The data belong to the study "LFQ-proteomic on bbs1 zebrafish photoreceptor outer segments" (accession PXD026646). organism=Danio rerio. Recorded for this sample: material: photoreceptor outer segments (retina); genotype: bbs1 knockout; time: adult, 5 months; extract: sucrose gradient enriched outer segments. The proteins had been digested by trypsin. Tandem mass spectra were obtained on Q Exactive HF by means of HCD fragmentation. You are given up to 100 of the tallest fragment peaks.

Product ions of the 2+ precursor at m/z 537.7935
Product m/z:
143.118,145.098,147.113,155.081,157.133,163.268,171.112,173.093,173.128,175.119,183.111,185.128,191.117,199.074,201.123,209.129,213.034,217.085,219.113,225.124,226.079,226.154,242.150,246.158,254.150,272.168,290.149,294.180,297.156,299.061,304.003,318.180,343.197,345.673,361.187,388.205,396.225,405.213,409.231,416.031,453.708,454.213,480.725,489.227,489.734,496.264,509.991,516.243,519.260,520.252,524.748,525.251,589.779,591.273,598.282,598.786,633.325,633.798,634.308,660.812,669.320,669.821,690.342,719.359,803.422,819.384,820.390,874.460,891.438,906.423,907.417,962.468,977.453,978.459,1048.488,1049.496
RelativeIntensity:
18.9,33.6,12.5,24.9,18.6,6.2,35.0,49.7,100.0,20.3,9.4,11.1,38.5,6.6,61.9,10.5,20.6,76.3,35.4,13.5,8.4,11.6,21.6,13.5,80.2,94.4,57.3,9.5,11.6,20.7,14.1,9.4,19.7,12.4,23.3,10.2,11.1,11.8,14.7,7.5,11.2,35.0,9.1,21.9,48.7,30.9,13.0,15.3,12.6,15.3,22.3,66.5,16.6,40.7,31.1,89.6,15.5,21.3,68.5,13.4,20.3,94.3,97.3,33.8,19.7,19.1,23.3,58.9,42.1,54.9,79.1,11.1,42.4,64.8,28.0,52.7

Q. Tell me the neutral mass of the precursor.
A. 1073.572 Da, the result of (m/z minus 1.00728) times 2.

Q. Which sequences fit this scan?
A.
* TVAIVGESGGGK (firm)

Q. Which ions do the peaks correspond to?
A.
y1+ 147.113
a2+ 173.128
b2-H2O+ 183.111
b2+ 201.123
b3-H2O+ 254.150
y4+ 318.180
y8++ 345.673
y5+ 405.213
y6-H2O+ 516.243
y7+ 591.273
y8+ 690.342
y9+ 803.422
y10+ 874.460
Probably mixed in: ATVAAFAASEGHSHPR, 3+, precursor 536.93. Ions: b2+ 173.093, y1+ 175.119, b4+ 343.197, y3+ 409.231, y4+ 496.264, y5+ 633.325, y7+ 819.384, y9+ 977.453, y10+ 1048.488